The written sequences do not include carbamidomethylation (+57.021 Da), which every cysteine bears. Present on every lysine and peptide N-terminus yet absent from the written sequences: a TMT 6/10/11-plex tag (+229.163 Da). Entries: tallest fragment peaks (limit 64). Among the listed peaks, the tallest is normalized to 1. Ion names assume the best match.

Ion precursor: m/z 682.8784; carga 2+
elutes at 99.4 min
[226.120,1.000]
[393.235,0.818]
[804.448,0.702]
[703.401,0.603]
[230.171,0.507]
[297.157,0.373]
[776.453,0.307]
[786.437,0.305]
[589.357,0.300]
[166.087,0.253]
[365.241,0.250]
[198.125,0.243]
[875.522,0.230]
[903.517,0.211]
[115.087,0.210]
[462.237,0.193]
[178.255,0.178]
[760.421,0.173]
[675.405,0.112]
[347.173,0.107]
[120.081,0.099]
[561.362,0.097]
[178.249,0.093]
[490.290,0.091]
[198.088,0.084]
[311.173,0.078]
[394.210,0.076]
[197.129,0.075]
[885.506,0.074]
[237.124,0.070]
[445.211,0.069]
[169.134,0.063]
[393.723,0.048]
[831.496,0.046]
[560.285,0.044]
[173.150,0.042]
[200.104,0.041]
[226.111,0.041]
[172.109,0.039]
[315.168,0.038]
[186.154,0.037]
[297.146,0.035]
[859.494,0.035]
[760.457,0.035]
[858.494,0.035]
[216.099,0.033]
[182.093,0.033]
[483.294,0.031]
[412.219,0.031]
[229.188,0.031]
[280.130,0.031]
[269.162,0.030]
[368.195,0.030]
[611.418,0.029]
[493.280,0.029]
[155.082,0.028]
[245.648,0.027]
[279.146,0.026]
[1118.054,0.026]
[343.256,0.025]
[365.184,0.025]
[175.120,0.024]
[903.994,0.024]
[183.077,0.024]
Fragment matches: 166.087 [y1], 237.124 [y2], 365.184 [y3], 462.237 [y4], 393.235 [b1], 490.290 [b2], 589.357 [b3], 703.401 [b4], 804.448 [b5], 903.517 [b6], 347.173 [y3-H2O], 445.211 [y4-NH3], 786.437 [b5-H2O], 885.506 [b6-H2O], 365.241 [a1], 561.362 [a3], 675.405 [a4], 776.453 [a5], 875.522 [a6], 169.134 [internal PV-CO], 172.109 [internal QA-CO], 197.129 [internal PV], 198.088 [internal NT-H2O], 198.125 [internal PQ-CO], 200.104 [internal QA], 216.099 [internal NT], 226.120 [internal PQ], 297.157 [internal PQA], 311.173 [internal PVN], 315.168 [internal VNT], 412.219 [internal PVNT], 120.081 [F immonium], 230.171 [tag ion]
Sequence: YPVNTVPQAF, almost certain
Modified residues: only the fixed ones | Elemental formula: C62[13C]4H98N13[15N]O17 | Calculated monoisotopic mass: 1363.7339 Da | Precursor error: +6.1 ppm | Matched intensity: 83% | Bond coverage: 9 of 9 | Protein match: Arylsulfotransferase (Dhaf_3734, B8FRJ0) | Location: 571-580 | Taxon: Desulfitobacterium hafniense | Residues the ladder does not order: none

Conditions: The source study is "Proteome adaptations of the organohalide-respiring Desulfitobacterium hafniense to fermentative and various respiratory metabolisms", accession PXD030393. Source organism: Desulfitobacterium hafniense DCB-2. Sample details: strain: DCB-2; material: cells; extract: OFF-Gel peptide fraction; fraction: 06. Digestion was done with trypsin. Spectra were recorded on Orbitrap Fusion Lumos using HCD fragmentation.